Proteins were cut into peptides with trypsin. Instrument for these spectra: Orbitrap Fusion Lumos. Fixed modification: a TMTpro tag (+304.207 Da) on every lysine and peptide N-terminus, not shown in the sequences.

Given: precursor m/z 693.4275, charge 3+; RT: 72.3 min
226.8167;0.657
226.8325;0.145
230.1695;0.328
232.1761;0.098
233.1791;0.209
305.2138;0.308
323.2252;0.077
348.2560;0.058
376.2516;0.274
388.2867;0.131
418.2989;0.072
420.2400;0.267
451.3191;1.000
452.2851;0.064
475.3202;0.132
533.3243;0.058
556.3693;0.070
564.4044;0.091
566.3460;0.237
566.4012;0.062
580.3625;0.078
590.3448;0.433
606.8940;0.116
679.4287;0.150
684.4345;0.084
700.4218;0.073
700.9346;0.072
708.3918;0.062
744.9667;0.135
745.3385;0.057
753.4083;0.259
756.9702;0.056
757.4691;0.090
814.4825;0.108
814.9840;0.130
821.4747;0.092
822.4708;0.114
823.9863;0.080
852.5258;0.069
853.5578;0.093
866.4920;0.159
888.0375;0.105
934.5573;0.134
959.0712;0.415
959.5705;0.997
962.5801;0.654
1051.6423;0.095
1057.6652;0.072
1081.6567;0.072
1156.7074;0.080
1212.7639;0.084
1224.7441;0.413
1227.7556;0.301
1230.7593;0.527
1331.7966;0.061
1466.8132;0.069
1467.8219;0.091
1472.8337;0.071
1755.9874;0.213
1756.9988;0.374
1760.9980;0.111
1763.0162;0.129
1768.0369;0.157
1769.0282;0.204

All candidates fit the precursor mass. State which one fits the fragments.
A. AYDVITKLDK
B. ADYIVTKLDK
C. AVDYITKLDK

Answer C: AVDYITKLDK. Count of matched b and y ions: 12 for A, 11 for B and 14 for C.

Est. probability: 99%
Fragment matches:
m/z 305.2138: intact tag
m/z 348.2560: a1
m/z 376.2516: b1
m/z 451.3191: y1
m/z 475.3202: b2
m/z 556.3693: y4++
m/z 566.3460: y2
m/z 590.3448: b3
m/z 606.8940: y5++
m/z 679.4287: y3
m/z 700.4218: b7++
m/z 744.9667: y7++
m/z 753.4083: b4
m/z 756.9702: b8++
m/z 757.4691: b8++ 13C
m/z 814.4825: b9++
m/z 814.9840: b9++ 13C
m/z 866.4920: b5